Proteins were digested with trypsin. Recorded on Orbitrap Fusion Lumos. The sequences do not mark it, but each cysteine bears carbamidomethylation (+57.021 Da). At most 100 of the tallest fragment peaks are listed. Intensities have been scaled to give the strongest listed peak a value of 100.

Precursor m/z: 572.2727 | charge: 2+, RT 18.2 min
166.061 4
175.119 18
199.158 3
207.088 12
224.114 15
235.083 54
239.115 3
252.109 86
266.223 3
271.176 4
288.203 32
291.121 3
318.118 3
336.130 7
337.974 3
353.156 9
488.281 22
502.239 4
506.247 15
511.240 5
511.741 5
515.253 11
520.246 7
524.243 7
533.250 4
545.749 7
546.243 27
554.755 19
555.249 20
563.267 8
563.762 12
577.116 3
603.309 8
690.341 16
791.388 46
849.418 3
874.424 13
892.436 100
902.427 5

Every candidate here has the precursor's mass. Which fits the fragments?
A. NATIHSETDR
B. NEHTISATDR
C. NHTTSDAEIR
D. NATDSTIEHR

Best fit: C
Matches among the b and y ions: 3 for A, 2 for B, 10 for C and 2 for D.

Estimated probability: 0.99
Interpreted peaks: {"y1": 175.119, "a2": 224.114, "b2-NH3": 235.083, "int. HT": 239.115, "b2": 252.109, "y2-NH3": 271.176, "y2": 288.203, "b3-NH3": 336.130, "b3": 353.156, "y4": 488.281, "y9-H2O 2+": 506.247, "y9 2+": 515.253, "precursor-H2O 2+": 563.267, "precursor-NH3 2+": 563.762, "y5": 603.309, "y6": 690.341, "y7": 791.388, "y8-H2O": 874.424, "y8": 892.436}